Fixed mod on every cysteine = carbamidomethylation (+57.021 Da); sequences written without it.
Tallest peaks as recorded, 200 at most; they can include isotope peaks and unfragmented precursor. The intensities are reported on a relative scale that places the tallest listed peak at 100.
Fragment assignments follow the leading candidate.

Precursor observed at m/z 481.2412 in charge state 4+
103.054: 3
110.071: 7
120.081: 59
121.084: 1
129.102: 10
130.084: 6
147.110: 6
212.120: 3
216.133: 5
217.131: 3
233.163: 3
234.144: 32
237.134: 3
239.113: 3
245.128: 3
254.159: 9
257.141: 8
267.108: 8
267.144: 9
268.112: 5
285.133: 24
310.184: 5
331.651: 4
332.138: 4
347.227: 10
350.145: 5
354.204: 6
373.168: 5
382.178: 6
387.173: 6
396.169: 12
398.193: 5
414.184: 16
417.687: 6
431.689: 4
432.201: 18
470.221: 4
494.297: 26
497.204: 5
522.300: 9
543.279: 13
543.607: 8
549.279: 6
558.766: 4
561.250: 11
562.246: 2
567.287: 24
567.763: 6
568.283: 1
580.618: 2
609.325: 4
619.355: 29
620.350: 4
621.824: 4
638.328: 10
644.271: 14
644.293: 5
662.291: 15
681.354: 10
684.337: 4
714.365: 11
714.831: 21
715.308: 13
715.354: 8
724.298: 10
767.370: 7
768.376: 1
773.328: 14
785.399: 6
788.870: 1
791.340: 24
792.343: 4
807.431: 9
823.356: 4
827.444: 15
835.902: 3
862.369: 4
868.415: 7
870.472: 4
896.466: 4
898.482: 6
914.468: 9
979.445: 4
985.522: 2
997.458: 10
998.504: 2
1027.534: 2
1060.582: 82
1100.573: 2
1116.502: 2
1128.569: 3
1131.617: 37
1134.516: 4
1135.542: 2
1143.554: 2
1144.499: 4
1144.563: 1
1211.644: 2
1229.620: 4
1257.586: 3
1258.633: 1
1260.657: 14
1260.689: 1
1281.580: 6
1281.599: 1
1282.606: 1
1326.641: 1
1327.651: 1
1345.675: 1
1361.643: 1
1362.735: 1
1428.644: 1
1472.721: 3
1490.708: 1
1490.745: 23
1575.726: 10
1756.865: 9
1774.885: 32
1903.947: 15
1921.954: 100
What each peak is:
147.110	y1 +K
234.144	y2 +S
347.227	y3 +L
494.297	y4 +F
609.325	y5 +D
807.431	y7 +PT
1060.582	y9 +PR
354.204	y9(3+)
1131.617	y10 +A
1260.657	y11 +E
681.354	y12(2+) +T
1490.745	y13 +E
543.279	y14(3+) +H
1774.885	y15 +F
432.201	b3 +FFH
561.250	b4 +E
662.291	b5 +T
331.651	b5(2+)
791.340	b6 +E
396.169	b6(2+)
862.369	b7 +A
431.689	b7(2+)
1428.644	b12
714.831	b12(2+)
1575.726	b13 +F
129.102	y1-H2O
130.084	y1-NH3
216.133	y2-H2O
621.824	y11-H2O(2+)
1472.721	y13-H2O
1756.865	y15-H2O
644.293	b5-H2O
773.328	b6-H2O
387.173	b6-H2O(2+)
835.902	b14-H2O(2+)
267.144	a2
1921.954	precursor
239.113	internal HE-CO
254.159	internal PR
257.141	internal FH-CO
267.108	internal HE
285.133	internal FH
567.287	internal PRPTD
110.071	immonium H
120.081	immonium F
121.084	immonium F+i
792.343	b6+i
Sequence: FFHETEAPRPTDFLSK
Certainty: very strong
Other possibilities: none
Modifications: none
Theoretical neutral mass: 1920.9370 Da
Precursor mass error: -0.7 ppm
Intensity explained: 67%
Cleavages seen: 13 of 15
Observed mass: 1920.936 Da

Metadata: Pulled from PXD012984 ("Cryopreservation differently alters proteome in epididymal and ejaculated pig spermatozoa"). The sample material stems from Sus scrofa domesticus. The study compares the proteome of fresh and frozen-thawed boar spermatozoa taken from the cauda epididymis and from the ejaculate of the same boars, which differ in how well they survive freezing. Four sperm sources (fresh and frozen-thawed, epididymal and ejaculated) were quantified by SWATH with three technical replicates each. Peptides were generated by digestion with trypsin. Source instrument: TripleTOF 5600.